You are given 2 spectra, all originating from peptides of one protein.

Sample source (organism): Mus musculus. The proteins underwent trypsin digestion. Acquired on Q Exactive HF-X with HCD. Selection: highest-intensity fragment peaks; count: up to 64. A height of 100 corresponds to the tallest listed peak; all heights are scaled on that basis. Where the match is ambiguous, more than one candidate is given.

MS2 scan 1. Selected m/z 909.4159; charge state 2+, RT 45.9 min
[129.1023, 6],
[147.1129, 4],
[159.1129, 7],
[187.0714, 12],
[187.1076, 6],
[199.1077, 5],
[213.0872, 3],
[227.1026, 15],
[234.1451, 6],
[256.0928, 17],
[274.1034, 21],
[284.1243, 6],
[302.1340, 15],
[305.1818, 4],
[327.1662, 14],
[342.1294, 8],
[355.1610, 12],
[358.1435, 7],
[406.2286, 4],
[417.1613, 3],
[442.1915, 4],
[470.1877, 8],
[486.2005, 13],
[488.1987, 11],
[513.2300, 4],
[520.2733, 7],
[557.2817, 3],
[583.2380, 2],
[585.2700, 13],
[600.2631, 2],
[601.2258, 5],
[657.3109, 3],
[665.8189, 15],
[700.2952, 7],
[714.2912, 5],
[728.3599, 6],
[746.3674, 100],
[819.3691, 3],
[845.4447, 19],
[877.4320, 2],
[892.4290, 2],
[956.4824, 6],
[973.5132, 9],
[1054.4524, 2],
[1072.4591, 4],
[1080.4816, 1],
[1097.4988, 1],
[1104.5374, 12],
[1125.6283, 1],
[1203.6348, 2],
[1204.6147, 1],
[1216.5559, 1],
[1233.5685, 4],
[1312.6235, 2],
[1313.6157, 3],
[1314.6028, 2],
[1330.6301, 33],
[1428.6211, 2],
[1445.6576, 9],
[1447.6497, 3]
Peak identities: y1+ 147.11, y2+ 234.15, y3+ 305.18, y4+ 406.23, y5+ 520.27, y7+ 746.37, y10+ 1104.54, y11+ 1233.57, y12+ 1330.63, y12++ 665.82, y13+ 1445.66, b2+ 187.07, b3+ 274.10, b5+ 488.20, b7+ 714.29, b10+ 1072.46, y1-H2O+ 129.10, y7-H2O+ 728.36, y11-NH3+ 1216.56, y12-H2O+ 1312.62, y12-NH3+ 1313.62, y12-NH3++ 657.31, y13-NH3+ 1428.62, b3-H2O+ 256.09, b4-H2O+ 355.16, b5-H2O+ 470.19, b10-H2O+ 1054.45, int. SV-CO 159.11, int. SV 187.11, int. PE-CO 199.11, int. DP 213.09, int. PE 227.10, int. DSV-H2O 284.12, int. DSV 302.13, int. DPE 342.13, int. PEM 358.14, int. DSVD 417.16, int. PENT 442.19, int. PEMQ 486.20, int. PENTA 513.23, int. PEMQV 585.27, int. PENTAS 600.26
Top candidate: ADSVDPEMQVPENTASK
Confidence: very high, 99%

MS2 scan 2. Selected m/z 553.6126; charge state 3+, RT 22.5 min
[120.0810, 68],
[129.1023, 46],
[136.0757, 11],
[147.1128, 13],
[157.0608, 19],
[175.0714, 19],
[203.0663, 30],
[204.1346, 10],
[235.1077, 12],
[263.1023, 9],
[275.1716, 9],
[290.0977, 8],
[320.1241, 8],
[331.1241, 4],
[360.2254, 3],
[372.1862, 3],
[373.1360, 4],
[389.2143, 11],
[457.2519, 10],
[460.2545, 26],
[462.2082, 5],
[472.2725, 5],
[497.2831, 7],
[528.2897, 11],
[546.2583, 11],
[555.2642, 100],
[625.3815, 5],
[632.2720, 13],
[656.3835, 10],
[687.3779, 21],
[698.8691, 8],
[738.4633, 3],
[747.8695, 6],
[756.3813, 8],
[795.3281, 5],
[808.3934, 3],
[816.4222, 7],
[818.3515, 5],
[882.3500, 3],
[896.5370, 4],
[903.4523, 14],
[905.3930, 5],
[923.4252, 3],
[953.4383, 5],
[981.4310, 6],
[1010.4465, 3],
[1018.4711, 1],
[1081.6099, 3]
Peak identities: y1+ 147.11, y3+ 360.23, y4+ 497.28, y5+ 625.38, y6+ 738.46, y8+ 896.54, y10+ 1081.61, y13++ 698.87, y14++ 756.38, b2+ 263.10, y1-H2O+ 129.10, a2+ 235.11, immonium F 120.08
Top candidate: FDNNSGQSAIKHNVK
Confidence: very high, 99%
Another precursor seems to contribute: SDSENLANAGK [z=2] - b2+ 203.07, y2+ 204.13, y3+ 275.17, b3+ 290.10, y4+ 389.21, y5+ 460.25, y7+ 687.38, y8+ 816.42, y9+ 903.45

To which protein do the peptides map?
Nuclear receptor corepressor 1 (Ncor1, Q60974).